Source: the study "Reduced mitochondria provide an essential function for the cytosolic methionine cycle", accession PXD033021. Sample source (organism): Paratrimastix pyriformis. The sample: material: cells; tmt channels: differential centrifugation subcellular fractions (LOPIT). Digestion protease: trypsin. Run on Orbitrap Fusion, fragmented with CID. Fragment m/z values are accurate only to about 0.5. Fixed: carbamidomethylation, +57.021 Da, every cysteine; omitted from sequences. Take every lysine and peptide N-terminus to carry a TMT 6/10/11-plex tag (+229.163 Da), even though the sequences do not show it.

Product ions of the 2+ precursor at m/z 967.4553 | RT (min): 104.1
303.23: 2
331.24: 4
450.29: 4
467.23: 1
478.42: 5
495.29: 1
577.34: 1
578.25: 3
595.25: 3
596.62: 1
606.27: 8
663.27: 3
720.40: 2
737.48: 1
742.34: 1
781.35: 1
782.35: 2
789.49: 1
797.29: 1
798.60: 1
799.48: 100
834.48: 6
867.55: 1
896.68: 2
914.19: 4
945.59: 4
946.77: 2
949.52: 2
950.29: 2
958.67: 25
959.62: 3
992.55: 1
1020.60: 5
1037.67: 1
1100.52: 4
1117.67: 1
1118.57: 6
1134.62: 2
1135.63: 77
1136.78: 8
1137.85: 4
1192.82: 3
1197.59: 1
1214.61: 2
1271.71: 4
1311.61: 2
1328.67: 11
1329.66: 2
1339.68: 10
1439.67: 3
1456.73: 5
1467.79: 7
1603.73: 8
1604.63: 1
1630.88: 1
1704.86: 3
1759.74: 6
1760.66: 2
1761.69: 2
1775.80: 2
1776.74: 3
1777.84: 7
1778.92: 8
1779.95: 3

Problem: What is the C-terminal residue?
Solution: It is arginine (R).

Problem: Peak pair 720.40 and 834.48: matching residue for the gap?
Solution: Between the peaks lies a gap of 114.08, matching asparagine (N), for which the residue mass is 114.04.

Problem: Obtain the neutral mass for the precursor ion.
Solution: Evaluating 2 × (m/z − 1.00728) gives 1932.896 Da.

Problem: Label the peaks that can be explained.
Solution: 303.23 a1 | 331.24 b1 | 478.42 b2 | 595.25 y4 | 606.27 b3 | 720.40 b5 | 799.48 y6 | 834.48 b6 | 958.67 prec-18^2+ | 1020.60 b7 | 1100.52 y8 | 1118.57 b8-17 | 1135.63 b8 | 1136.78 b8 isotope | 1271.71 y10 | 1328.67 y11 | 1329.66 y11 isotope | 1339.68 b10 | 1456.73 y12 | 1467.79 b11 | 1603.73 y13 | 1604.63 y13 isotope | 1759.74 b13 | 1760.66 b13 isotope

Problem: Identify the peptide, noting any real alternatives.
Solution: TFQGGNWDGFQYER
Assignment confidence: 0.99
Alternatives: none found

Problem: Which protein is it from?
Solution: Nedd8 conjugating enzyme (PAPYR_7503, A0ABQ8UCY5), residues 181 to 194.